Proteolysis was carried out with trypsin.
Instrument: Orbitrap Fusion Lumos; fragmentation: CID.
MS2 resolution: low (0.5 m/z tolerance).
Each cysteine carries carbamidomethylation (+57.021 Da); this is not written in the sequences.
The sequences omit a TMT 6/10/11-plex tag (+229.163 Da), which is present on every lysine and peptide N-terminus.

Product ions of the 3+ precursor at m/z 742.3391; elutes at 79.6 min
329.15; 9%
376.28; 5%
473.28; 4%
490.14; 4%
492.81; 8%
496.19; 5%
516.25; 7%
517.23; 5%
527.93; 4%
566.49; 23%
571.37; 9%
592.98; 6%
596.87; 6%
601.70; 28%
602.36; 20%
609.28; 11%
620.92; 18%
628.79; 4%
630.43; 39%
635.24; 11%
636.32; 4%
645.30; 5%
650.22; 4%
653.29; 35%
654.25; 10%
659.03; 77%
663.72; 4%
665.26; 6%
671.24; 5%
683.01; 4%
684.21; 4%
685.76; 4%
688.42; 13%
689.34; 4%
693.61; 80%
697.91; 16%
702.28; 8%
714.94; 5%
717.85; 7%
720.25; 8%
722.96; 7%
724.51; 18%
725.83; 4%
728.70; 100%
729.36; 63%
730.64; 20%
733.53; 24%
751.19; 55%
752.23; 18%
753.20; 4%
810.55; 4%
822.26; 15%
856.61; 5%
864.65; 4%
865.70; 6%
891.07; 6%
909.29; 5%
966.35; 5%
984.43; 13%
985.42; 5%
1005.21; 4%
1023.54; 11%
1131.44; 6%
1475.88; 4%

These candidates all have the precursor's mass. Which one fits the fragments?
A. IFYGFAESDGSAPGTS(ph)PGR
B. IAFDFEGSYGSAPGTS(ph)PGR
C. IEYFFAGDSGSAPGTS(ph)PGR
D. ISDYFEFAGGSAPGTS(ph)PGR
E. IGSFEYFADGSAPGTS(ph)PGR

Best fit: D

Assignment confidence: 0.95
Identified fragments:
728.70  b12-H2O++
693.61  b11-H2O++
659.03  b10++
751.19  y7
630.43  b9++
653.29  y7-H3PO4
601.70  b8++
566.49  b7++
752.23  y7 M+1
822.26  y8
984.43  b6
1023.54  y11
654.25  y6
329.15  y3
702.28  b11++
1131.44  b7
376.28  y7++
985.42  b6 M+1
496.19  y4
966.35  y10
909.29  y9
685.76  y14++